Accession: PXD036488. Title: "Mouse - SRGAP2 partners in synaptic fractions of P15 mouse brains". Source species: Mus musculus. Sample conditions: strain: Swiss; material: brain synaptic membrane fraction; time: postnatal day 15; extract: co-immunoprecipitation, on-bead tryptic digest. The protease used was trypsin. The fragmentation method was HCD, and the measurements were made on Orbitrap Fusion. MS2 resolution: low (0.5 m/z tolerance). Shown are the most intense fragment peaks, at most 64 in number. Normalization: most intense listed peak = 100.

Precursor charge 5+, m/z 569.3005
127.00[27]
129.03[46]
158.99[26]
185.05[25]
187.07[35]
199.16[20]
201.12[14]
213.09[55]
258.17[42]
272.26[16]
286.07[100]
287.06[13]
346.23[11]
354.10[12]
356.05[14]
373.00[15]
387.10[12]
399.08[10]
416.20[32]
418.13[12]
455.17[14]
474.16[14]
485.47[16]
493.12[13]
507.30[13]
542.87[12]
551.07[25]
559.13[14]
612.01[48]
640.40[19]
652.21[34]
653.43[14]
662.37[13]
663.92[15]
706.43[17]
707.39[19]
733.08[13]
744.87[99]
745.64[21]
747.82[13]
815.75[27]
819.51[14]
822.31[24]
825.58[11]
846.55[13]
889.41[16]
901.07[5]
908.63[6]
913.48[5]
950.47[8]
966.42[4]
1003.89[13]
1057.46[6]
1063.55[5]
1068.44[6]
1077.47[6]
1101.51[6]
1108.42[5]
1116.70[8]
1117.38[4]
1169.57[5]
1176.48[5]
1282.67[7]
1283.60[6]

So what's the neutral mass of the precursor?
It comes to 2841.466 Da, via (m/z − 1.00728) × 5.

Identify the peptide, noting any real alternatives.
VWIPDPEEVWKSAELLKDYKPGDK (confidence 99%)

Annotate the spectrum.
129.03 [y1-18]; 158.99 [W immonium]; 258.17 [a2]; 286.07 [b2]; 354.10 [y6^2+]; 399.08 [b3 or y4-17]; 416.20 [y4]; 707.39 [y6]; 744.87 [y19^3+]; 815.75 [y21^3+]; 822.31 [y7]; 889.41 [y15^2+]; 950.47 [y8]; 966.42 [b8]; 1003.89 [y17^2+]; 1063.55 [y9]; 1116.70 [y19^2+]; 1176.48 [y10]

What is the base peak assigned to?
m/z 286.07 is identified as b2, representing the first 2 residues (VW), charge 1+.

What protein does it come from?
Unconventional myosin-Va (Myo5a, Q99104), residues 13 to 36.

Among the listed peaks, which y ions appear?
y4, y6, y7, y8, y9, y10, y15, y17, y19 and y21.